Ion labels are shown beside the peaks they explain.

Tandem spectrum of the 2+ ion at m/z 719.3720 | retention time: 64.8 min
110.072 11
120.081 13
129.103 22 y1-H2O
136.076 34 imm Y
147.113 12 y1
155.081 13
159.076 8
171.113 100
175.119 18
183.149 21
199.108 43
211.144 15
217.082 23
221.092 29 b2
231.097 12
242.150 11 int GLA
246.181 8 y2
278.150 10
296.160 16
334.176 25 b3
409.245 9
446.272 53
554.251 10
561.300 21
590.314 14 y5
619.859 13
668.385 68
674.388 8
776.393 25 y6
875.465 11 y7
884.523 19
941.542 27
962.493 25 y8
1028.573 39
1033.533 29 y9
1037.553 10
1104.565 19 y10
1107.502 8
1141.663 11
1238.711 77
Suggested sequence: YGLAASVWTQDVK
Estimated probability: 99%
PTMs: none | Elemental formula: C66H100N16O20 | Matched intensity: 28% | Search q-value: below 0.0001 | Observed mass: 1436.729 Da
Probable second peptide in the scan: TPPLSGPILDGITR/2 at m/z 718.91, with 175.12 y1 | 199.11 b2 | 296.16 b3 | 409.25 b4 | 446.27 y4 | 561.30 y5 | 674.39 y6 | 884.52 y8 | 941.54 y9 | 1028.57 y10 | 1141.66 y11 | 1238.71 y12

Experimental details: The material is from Myxococcus xanthus DK 1622. The sample: strain: DK1622 derivative. Protease for the digest: trypsin. Measured on Q Exactive.